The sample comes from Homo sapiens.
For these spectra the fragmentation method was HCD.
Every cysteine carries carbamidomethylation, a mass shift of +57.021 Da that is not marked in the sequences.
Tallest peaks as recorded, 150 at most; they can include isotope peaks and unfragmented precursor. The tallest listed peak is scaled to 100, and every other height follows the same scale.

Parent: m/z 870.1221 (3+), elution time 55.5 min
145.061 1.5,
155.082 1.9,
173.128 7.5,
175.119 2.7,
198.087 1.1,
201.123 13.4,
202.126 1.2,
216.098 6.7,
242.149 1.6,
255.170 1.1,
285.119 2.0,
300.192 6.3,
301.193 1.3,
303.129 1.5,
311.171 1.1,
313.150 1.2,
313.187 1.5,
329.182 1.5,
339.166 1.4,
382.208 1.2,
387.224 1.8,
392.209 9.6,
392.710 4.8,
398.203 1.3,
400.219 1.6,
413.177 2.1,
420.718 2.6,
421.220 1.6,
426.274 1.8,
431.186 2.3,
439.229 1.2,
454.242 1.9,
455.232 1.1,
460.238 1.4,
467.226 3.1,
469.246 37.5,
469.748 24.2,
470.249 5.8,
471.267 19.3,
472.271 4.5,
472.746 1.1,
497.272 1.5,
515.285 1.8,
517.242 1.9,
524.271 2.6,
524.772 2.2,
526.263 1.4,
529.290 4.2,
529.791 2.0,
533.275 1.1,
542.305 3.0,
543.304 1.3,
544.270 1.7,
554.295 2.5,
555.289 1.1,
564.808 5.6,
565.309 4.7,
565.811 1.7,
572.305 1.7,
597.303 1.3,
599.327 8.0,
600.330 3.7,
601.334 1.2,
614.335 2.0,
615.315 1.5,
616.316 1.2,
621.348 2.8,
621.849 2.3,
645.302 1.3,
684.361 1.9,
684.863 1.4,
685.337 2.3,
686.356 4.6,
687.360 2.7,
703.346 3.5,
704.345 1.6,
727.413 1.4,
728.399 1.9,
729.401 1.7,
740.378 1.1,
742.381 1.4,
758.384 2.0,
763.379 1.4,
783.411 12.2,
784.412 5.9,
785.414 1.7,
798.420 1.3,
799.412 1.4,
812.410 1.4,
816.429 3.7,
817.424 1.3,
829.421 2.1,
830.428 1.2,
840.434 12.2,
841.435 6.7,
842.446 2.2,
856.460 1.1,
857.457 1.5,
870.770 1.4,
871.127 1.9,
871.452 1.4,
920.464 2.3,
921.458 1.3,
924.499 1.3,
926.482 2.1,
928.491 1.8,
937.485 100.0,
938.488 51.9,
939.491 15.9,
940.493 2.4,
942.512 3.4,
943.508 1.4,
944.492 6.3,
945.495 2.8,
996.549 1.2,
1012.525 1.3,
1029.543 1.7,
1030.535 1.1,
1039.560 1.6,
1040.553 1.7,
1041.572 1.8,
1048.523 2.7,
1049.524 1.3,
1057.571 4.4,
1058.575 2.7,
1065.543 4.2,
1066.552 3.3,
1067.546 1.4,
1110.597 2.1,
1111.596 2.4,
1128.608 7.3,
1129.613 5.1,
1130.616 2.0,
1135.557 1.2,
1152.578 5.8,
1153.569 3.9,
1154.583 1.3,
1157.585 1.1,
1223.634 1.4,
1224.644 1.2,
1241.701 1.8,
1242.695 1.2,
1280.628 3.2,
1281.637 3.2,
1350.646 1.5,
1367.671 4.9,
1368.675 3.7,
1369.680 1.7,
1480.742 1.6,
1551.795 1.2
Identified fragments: y1 +R 175.119 | y4 +PAQ 471.267 | y5 +A 542.305 | y6 +G 599.327 | y7 +S 686.356 | y8 +P 783.411 | y8++ 392.209 | y9 +G 840.434 | y9++ 420.718 | y10 +P 937.485 | y10++ 469.246 | y11 +Q 1065.543 | y11++ 533.275 | y12 +S 1152.578 | y14 +GA 1280.628 | y15 +S 1367.671 | y16 +L 1480.742 | y17 +A 1551.795 | b2 +SL 201.123 | b3 +V 300.192 | b4 +S 387.224 | b5 +Q 515.285 | b6 +G 572.305 | b7 +M 703.346 | b8 +I 816.429 | b9 +Q 944.492 | b10 +L 1057.571 | b11 +A 1128.608 | b12 +L 1241.701 | y4-NH3 454.242 | y10-NH3 920.464 | y10-H2O++ 460.238 | y11-NH3 1048.523 | y11-H2O++ 524.271 | y12-NH3 1135.557 | y15-NH3 1350.646 | b5-H2O 497.272 | b6-H2O 554.295 | b7-H2O 685.337 | b8-H2O 798.420 | b9-H2O 926.482 | b10-H2O 1039.560 | b10-NH3 1040.553 | b11-H2O 1110.597 | a2 173.128 | int(SG) 145.061 | int(PG) 155.082 | int(SQ-H2O) 198.087 | int(SQ) 216.098 | int(IQ) 242.149 | int(SGAS) 303.129 | int(SQP) 313.150 | int(QLA) 313.187 | int(ALSG) 329.182 | int(PGPS) 339.166 | int(IQLA) 426.274 | int(PGPSGA) 467.226 | b2 13C 202.126 | b3 13C 301.193 | y8++ 13C 392.710 | y9++ 13C 421.220 | y10++ 13C 469.748 | y10++ 13C2 470.249 | y4 13C 472.271 | y11-H2O++ 13C 524.772 | y5 13C 543.304 | y6 13C 600.330 | y6 13C2 601.334 | y7 13C 687.360 | b7 13C 704.345 | y8 13C 784.412 | y8 13C2 785.414 | y9 13C 841.435 | y10 13C 938.488 | y10 13C2 939.491 | y10 13C3 940.493 | b9 13C 945.495 | y11-NH3 13C 1049.524 | b10 13C 1058.575 | y11 13C 1066.552 | y11 13C2 1067.546 | b11-H2O 13C 1111.596 | b11 13C 1129.613 | b11 13C2 1130.616 | b12 13C 1242.695 | y14 13C 1281.637 | y15 13C 1368.675 | y15 13C2 1369.680
ID: SLVSQGMIQLALSGASQPGPSGAPAQR
Estimated probability: 0.99
Mods: none; Molecular formula: C110H186N34O37S; Precursor mass error: +0.2 ppm; Intensity explained: 83%; Bonds covered: 22 of 26; Species: Homo sapiens; Residues the ladder does not order: S1-L2, G14-A15, P24-Q26